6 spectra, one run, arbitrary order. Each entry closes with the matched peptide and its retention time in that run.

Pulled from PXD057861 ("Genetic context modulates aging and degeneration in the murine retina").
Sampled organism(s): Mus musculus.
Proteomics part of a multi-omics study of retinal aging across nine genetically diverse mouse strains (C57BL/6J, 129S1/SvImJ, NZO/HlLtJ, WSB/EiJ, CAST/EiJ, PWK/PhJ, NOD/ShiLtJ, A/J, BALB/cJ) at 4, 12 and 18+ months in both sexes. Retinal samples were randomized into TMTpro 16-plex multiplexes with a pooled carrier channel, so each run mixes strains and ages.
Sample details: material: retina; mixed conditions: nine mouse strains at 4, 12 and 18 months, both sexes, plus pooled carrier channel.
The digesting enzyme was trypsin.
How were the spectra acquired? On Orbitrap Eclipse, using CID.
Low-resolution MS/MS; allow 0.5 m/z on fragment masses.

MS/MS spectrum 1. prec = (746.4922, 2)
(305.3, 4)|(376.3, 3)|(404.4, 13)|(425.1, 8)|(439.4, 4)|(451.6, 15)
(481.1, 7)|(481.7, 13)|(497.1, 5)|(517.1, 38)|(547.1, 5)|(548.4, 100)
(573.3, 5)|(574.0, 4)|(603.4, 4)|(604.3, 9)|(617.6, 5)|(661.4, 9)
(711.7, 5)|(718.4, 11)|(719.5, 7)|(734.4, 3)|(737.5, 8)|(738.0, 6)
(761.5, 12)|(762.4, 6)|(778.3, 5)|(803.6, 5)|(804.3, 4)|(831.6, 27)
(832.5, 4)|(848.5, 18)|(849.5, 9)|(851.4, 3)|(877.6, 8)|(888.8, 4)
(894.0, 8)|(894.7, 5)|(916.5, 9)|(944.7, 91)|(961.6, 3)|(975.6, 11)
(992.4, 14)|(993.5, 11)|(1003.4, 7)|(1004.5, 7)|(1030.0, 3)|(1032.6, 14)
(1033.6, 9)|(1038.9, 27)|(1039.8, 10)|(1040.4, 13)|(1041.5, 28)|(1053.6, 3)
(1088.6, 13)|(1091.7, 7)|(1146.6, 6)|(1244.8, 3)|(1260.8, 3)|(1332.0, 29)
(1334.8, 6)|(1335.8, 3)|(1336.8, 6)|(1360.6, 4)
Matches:
- [TMTpro]-VNISLLPK[TMTpro] (probable, 85%)
- [TMTpro]-VINSLLPK[TMTpro] (unlikely, 5%)
Marked peaks (top candidate):
(305.3, 4) [?]|(376.3, 3) [a1]|(404.4, 13) [b1]|(425.1, 8) [?]|(439.4, 4) [?]|(451.6, 15) [y1]
(481.1, 7) [?]|(481.7, 13) [?]|(497.1, 5) [?]|(517.1, 38) [?]|(547.1, 5) [?]|(548.4, 100) [y2]
(573.3, 5) [?]|(574.0, 4) [?]|(603.4, 4) [a3]|(604.3, 9) [?]|(617.6, 5) [?]|(661.4, 9) [y3]
(711.7, 5) [?]|(718.4, 11) [b4]|(719.5, 7) [?]|(734.4, 3) [?]|(737.5, 8) [precursor-H2O++]|(738.0, 6) [?]
(761.5, 12) [?]|(762.4, 6) [?]|(778.3, 5) [?]|(803.6, 5) [a5]|(804.3, 4) [?]|(831.6, 27) [b5]
(832.5, 4) [b5 M+1]|(848.5, 18) [?]|(849.5, 9) [?]|(851.4, 3) [?]|(877.6, 8) [?]|(888.8, 4) [?]
(894.0, 8) [?]|(894.7, 5) [?]|(916.5, 9) [?]|(944.7, 91) [b6]|(961.6, 3) [?]|(975.6, 11) [?]
(992.4, 14) [?]|(993.5, 11) [?]|(1003.4, 7) [?]|(1004.5, 7) [?]|(1030.0, 3) [?]|(1032.6, 14) [?]
(1033.6, 9) [?]|(1038.9, 27) [?]|(1039.8, 10) [?]|(1040.4, 13) [?]|(1041.5, 28) [b7]|(1053.6, 3) [?]
(1088.6, 13) [y7]|(1091.7, 7) [?]|(1146.6, 6) [?]|(1244.8, 3) [?]|(1260.8, 3) [?]|(1332.0, 29) [?]
(1334.8, 6) [?]|(1335.8, 3) [?]|(1336.8, 6) [?]|(1360.6, 4) [?]
RT: 101.6 min

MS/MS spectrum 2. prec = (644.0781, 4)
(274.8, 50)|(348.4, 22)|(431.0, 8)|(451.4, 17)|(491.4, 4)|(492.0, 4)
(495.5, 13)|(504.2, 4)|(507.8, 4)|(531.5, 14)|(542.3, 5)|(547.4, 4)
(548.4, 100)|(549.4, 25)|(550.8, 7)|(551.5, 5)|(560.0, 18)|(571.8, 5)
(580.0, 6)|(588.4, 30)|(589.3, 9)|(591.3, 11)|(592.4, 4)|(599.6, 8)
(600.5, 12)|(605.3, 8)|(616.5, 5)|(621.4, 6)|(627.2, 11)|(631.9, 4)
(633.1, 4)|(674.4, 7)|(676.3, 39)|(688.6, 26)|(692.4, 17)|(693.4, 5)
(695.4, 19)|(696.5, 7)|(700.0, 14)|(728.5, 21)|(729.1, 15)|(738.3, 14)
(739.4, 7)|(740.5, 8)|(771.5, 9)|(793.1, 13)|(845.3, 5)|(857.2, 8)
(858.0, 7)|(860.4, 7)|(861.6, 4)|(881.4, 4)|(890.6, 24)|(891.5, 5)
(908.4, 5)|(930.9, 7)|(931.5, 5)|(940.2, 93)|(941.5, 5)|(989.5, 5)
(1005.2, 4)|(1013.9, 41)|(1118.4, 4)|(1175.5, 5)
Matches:
- [TMTpro]-WNSPAEEGLSDC[Carbamidomethyl]EVFPK[TMTpro] (confident, 99%)
Marked peaks:
(274.8, 50) [y2++]|(348.4, 22) [y3++]|(431.0, 8) [?]|(451.4, 17) [y1]|(491.4, 4) [b1]|(492.0, 4) [?]
(495.5, 13) [b6++]|(504.2, 4) [?]|(507.8, 4) [?]|(531.5, 14) [y2-NH3]|(542.3, 5) [y6++]|(547.4, 4) [?]
(548.4, 100) [y2]|(549.4, 25) [y2 M+1]|(550.8, 7) [?]|(551.5, 5) [?]|(560.0, 18) [b7++]|(571.8, 5) [?]
(580.0, 6) [?]|(588.4, 30) [b8++]|(589.3, 9) [?]|(591.3, 11) [?]|(592.4, 4) [?]|(599.6, 8) [?]
(600.5, 12) [?]|(605.3, 8) [b2]|(616.5, 5) [?]|(621.4, 6) [?]|(627.2, 11) [?]|(631.9, 4) [?]
(633.1, 4) [?]|(674.4, 7) [b3-H2O]|(676.3, 39) [?]|(688.6, 26) [b10++]|(692.4, 17) [b3]|(693.4, 5) [b3 M+1]
(695.4, 19) [y3]|(696.5, 7) [y3 M+1]|(700.0, 14) [y9++]|(728.5, 21) [y10++]|(729.1, 15) [?]|(738.3, 14) [?]
(739.4, 7) [?]|(740.5, 8) [?]|(771.5, 9) [b4-H2O]|(793.1, 13) [y11++]|(845.3, 5) [?]|(857.2, 8) [y12++]
(858.0, 7) [?]|(860.4, 7) [b5]|(861.6, 4) [?]|(881.4, 4) [?]|(890.6, 24) [b13++]|(891.5, 5) [?]
(908.4, 5) [?]|(930.9, 7) [b14-H2O++]|(931.5, 5) [?]|(940.2, 93) [b14++]|(941.5, 5) [?]|(989.5, 5) [b6]
(1005.2, 4) [?]|(1013.9, 41) [b15++]|(1118.4, 4) [?]|(1175.5, 5) [b8]
RT: 100.7 min

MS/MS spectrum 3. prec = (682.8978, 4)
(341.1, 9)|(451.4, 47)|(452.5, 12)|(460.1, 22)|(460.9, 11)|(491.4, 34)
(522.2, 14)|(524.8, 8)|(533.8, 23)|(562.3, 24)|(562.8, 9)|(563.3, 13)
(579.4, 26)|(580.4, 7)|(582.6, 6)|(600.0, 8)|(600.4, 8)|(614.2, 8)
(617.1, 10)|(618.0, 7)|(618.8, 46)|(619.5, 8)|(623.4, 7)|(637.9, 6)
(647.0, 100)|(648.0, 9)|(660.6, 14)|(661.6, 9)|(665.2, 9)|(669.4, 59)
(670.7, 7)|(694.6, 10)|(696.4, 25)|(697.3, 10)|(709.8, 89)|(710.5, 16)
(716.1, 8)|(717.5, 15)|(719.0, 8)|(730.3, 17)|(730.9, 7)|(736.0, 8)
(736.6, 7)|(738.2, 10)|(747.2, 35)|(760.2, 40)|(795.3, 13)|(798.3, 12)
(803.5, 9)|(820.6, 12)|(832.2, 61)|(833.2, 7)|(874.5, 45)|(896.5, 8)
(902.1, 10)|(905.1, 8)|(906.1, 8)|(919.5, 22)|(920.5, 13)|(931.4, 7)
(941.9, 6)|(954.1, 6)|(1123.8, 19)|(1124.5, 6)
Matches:
- [TMTpro]-LTGEDVFGITVPLITSTTGAK[TMTpro] (confident, 98%)
Marked peaks:
(341.1, 9) [?]|(451.4, 47) [y1]|(452.5, 12) [y1 M+1]|(460.1, 22) [?]|(460.9, 11) [?]|(491.4, 34) [a2]
(522.2, 14) [y2]|(524.8, 8) [?]|(533.8, 23) [?]|(562.3, 24) [y3-NH3 or b8++]|(562.8, 9) [?]|(563.3, 13) [?]
(579.4, 26) [y3]|(580.4, 7) [y3 M+1]|(582.6, 6) [?]|(600.0, 8) [?]|(600.4, 8) [?]|(614.2, 8) [?]
(617.1, 10) [?]|(618.0, 7) [?]|(618.8, 46) [?]|(619.5, 8) [?]|(623.4, 7) [?]|(637.9, 6) [y10-H2O++]
(647.0, 100) [y10++]|(648.0, 9) [?]|(660.6, 14) [?]|(661.6, 9) [?]|(665.2, 9) [?]|(669.4, 59) [b10++]
(670.7, 7) [?]|(694.6, 10) [?]|(696.4, 25) [y11++]|(697.3, 10) [?]|(709.8, 89) [b11-H2O++]|(710.5, 16) [?]
(716.1, 8) [?]|(717.5, 15) [?]|(719.0, 8) [b11++]|(730.3, 17) [?]|(730.9, 7) [?]|(736.0, 8) [?]
(736.6, 7) [?]|(738.2, 10) [?]|(747.2, 35) [y12++]|(760.2, 40) [?]|(795.3, 13) [?]|(798.3, 12) [?]
(803.5, 9) [y13++]|(820.6, 12) [b5]|(832.2, 61) [y14++]|(833.2, 7) [?]|(874.5, 45) [?]|(896.5, 8) [?]
(902.1, 10) [?]|(905.1, 8) [?]|(906.1, 8) [?]|(919.5, 22) [b6]|(920.5, 13) [b6 M+1]|(931.4, 7) [b15++]
(941.9, 6) [?]|(954.1, 6) [?]|(1123.8, 19) [b8]|(1124.5, 6) [?]
RT: 138.4 min

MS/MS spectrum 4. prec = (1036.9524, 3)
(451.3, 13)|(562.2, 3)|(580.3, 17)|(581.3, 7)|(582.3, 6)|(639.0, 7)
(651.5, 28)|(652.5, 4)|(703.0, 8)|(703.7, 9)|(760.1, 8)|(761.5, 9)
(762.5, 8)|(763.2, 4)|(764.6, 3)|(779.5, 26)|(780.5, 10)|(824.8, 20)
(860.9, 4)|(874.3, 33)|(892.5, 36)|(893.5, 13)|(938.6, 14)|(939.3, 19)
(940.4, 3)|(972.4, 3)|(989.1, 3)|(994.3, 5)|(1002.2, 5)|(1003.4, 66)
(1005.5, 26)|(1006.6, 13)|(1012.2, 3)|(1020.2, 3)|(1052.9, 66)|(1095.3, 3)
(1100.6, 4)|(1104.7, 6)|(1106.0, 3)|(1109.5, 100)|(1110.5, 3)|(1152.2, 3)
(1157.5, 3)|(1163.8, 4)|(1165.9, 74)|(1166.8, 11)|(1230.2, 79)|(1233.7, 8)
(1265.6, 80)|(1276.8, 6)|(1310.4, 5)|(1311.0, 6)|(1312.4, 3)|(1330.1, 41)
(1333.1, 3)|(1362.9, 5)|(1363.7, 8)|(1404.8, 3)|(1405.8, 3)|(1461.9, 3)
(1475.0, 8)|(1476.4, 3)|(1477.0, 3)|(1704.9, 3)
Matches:
- [TMTpro]-K[TMTpro]LEALLQGGEVEEVILQAEK[TMTpro] (confident, 99%)
Marked peaks:
(451.3, 13) [y1]|(562.2, 3) [?]|(580.3, 17) [y2]|(581.3, 7) [y2 M+1]|(582.3, 6) [?]|(639.0, 7) [b6++]
(651.5, 28) [y3]|(652.5, 4) [y3 M+1]|(703.0, 8) [b7++]|(703.7, 9) [?]|(760.1, 8) [b9++]|(761.5, 9) [y4-H2O]
(762.5, 8) [?]|(763.2, 4) [?]|(764.6, 3) [?]|(779.5, 26) [y4]|(780.5, 10) [y4 M+1]|(824.8, 20) [b10++ or y12++]
(860.9, 4) [?]|(874.3, 33) [b11++]|(892.5, 36) [y5]|(893.5, 13) [y5 M+1]|(938.6, 14) [b12++]|(939.3, 19) [?]
(940.4, 3) [?]|(972.4, 3) [?]|(989.1, 3) [?]|(994.3, 5) [?]|(1002.2, 5) [?]|(1003.4, 66) [b13++]
(1005.5, 26) [y6]|(1006.6, 13) [y6 M+1]|(1012.2, 3) [?]|(1020.2, 3) [?]|(1052.9, 66) [b14++]|(1095.3, 3) [?]
(1100.6, 4) [?]|(1104.7, 6) [y7]|(1106.0, 3) [?]|(1109.5, 100) [b15++]|(1110.5, 3) [?]|(1152.2, 3) [?]
(1157.5, 3) [?]|(1163.8, 4) [b5]|(1165.9, 74) [b16++]|(1166.8, 11) [?]|(1230.2, 79) [b17++]|(1233.7, 8) [y8]
(1265.6, 80) [b18++]|(1276.8, 6) [b6]|(1310.4, 5) [?]|(1311.0, 6) [?]|(1312.4, 3) [?]|(1330.1, 41) [b19++]
(1333.1, 3) [?]|(1362.9, 5) [y9]|(1363.7, 8) [?]|(1404.8, 3) [b7]|(1405.8, 3) [b7 M+1]|(1461.9, 3) [?]
(1475.0, 8) [?]|(1476.4, 3) [?]|(1477.0, 3) [?]|(1704.9, 3) [y13]
RT: 129.3 min

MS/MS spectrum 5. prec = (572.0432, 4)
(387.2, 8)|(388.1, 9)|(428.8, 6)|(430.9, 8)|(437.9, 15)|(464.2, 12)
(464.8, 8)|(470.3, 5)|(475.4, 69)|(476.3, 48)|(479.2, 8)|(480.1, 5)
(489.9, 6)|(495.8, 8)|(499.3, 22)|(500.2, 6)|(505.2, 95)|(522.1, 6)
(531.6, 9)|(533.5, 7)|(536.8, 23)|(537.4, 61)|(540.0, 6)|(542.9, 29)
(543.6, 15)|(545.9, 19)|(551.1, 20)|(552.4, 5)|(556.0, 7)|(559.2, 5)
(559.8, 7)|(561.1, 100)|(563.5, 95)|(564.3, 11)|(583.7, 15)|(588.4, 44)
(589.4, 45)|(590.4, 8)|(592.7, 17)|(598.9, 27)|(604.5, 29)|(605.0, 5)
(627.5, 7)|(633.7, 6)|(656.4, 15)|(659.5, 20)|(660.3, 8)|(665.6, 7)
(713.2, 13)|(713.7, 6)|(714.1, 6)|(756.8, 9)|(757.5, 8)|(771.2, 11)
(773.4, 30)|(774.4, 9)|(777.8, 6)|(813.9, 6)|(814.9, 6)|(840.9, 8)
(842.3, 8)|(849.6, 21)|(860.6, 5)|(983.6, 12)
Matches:
- [TMTpro]-HYNHAAANQNSNAISNVR (confident, 99%)
Marked peaks:
(387.2, 8) [?]|(388.1, 9) [y3]|(428.8, 6) [?]|(430.9, 8) [?]|(437.9, 15) [?]|(464.2, 12) [?]
(464.8, 8) [?]|(470.3, 5) [?]|(475.4, 69) [y4]|(476.3, 48) [?]|(479.2, 8) [?]|(480.1, 5) [?]
(489.9, 6) [?]|(495.8, 8) [?]|(499.3, 22) [?]|(500.2, 6) [?]|(505.2, 95) [b11+++]|(522.1, 6) [?]
(531.6, 9) [?]|(533.5, 7) [?]|(536.8, 23) [?]|(537.4, 61) [?]|(540.0, 6) [?]|(542.9, 29) [?]
(543.6, 15) [?]|(545.9, 19) [?]|(551.1, 20) [?]|(552.4, 5) [?]|(556.0, 7) [?]|(559.2, 5) [?]
(559.8, 7) [?]|(561.1, 100) [y16+++]|(563.5, 95) [?]|(564.3, 11) [?]|(583.7, 15) [?]|(588.4, 44) [y5]
(589.4, 45) [?]|(590.4, 8) [?]|(592.7, 17) [?]|(598.9, 27) [?]|(604.5, 29) [b14+++]|(605.0, 5) [?]
(627.5, 7) [?]|(633.7, 6) [?]|(656.4, 15) [b9++]|(659.5, 20) [y6]|(660.3, 8) [y6 M+1]|(665.6, 7) [?]
(713.2, 13) [?]|(713.7, 6) [?]|(714.1, 6) [?]|(756.8, 9) [b11++]|(757.5, 8) [?]|(771.2, 11) [?]
(773.4, 30) [y7]|(774.4, 9) [y7 M+1]|(777.8, 6) [?]|(813.9, 6) [?]|(814.9, 6) [?]|(840.9, 8) [?]
(842.3, 8) [?]|(849.6, 21) [b13++]|(860.6, 5) [y8]|(983.6, 12) [?]
RT: 26.9 min

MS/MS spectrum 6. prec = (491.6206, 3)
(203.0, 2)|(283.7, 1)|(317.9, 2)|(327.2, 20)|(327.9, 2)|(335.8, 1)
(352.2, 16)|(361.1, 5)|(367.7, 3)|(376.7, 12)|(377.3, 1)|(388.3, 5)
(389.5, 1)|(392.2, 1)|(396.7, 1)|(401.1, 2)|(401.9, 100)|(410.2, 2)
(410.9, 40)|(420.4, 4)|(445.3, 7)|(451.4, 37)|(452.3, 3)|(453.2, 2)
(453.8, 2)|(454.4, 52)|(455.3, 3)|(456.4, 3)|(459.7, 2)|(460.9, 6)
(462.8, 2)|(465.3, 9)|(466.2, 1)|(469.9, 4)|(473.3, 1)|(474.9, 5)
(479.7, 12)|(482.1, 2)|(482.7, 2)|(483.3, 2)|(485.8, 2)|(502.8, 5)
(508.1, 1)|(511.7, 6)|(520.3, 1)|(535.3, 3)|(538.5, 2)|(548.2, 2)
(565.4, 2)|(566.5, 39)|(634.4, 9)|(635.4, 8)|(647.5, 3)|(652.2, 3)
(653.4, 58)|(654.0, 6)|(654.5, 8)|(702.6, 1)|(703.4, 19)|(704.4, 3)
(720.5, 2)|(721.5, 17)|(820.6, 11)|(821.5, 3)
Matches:
- [TMTpro]-TEVSVSDK[TMTpro] (confident, 99%)
Marked peaks:
(203.0, 2) [?]|(283.7, 1) [?]|(317.9, 2) [?]|(327.2, 20) [y3++]|(327.9, 2) [?]|(335.8, 1) [?]
(352.2, 16) [b4-H2O++]|(361.1, 5) [?]|(367.7, 3) [?]|(376.7, 12) [y4++]|(377.3, 1) [?]|(388.3, 5) [?]
(389.5, 1) [?]|(392.2, 1) [?]|(396.7, 1) [?]|(401.1, 2) [?]|(401.9, 100) [b5-H2O++]|(410.2, 2) [?]
(410.9, 40) [b5++]|(420.4, 4) [y5++]|(445.3, 7) [?]|(451.4, 37) [y1]|(452.3, 3) [y1 M+1]|(453.2, 2) [?]
(453.8, 2) [?]|(454.4, 52) [b6++]|(455.3, 3) [?]|(456.4, 3) [?]|(459.7, 2) [?]|(460.9, 6) [?]
(462.8, 2) [?]|(465.3, 9) [?]|(466.2, 1) [?]|(469.9, 4) [y6++]|(473.3, 1) [?]|(474.9, 5) [?]
(479.7, 12) [?]|(482.1, 2) [?]|(482.7, 2) [?]|(483.3, 2) [?]|(485.8, 2) [?]|(502.8, 5) [?]
(508.1, 1) [?]|(511.7, 6) [?]|(520.3, 1) [?]|(535.3, 3) [b2]|(538.5, 2) [?]|(548.2, 2) [?]
(565.4, 2) [?]|(566.5, 39) [y2]|(634.4, 9) [b3]|(635.4, 8) [?]|(647.5, 3) [?]|(652.2, 3) [?]
(653.4, 58) [y3]|(654.0, 6) [?]|(654.5, 8) [?]|(702.6, 1) [?]|(703.4, 19) [b4-H2O]|(704.4, 3) [b4-H2O M+1]
(720.5, 2) [?]|(721.5, 17) [b4]|(820.6, 11) [b5]|(821.5, 3) [b5 M+1]
RT: 51.1 min